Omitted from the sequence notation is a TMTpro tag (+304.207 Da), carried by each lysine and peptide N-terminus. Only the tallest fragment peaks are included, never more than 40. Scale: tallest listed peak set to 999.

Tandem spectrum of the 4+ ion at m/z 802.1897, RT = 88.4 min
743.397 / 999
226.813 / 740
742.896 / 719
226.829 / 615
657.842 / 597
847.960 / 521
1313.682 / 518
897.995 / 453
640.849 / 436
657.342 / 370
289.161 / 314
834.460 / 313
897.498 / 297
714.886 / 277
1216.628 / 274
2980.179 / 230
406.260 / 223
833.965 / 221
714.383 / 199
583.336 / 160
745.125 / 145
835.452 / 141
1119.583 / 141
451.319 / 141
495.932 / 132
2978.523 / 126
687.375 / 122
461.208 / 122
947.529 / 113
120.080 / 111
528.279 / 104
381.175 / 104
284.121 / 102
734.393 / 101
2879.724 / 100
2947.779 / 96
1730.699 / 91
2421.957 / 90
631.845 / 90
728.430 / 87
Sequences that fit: {"TPDDKDFGPLVVPPGEVFLLGDNR": "99%"}
Elemental formula: C134[13C]14H231N31[15N]4O43 | Theoretical neutral mass: 3204.7316 Da | Mass error: -0.6 ppm | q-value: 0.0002 | Protein's organism: Bdellovibrio bacteriovorus | Neutral mass: 3204.730 Da | Residues the ladder does not order: P2-K5, P9-L10, G15-F18, G21-D22, N23-R24
Peak identities:
120.080	immonium F
284.121	int(PGE)
289.161	y2
381.175	int(PPGE)
406.260	b1
461.208	y4
583.336	b5^2
631.845	b6-18^2
640.849	b6^2
657.342	y12^2
687.375	y6
714.383	b7^2
714.886	b7^2 13C
742.896	b8^2
743.397	b8^2 13C
847.960	b10^2
897.498	b11^2
897.995	b11^2 13C
1119.583	y10
1216.628	y11
1313.682	y12

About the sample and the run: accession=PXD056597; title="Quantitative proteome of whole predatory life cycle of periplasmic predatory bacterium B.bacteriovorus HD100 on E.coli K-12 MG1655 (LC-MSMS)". The sample was sourced from Bdellovibrio bacteriovorus HD100. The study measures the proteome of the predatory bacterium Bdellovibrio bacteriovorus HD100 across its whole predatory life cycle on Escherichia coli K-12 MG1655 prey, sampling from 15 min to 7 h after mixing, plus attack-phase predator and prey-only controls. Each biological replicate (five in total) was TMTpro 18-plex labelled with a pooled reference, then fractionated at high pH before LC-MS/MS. Proteolysis: trypsin. Acquired on Orbitrap Fusion Lumos.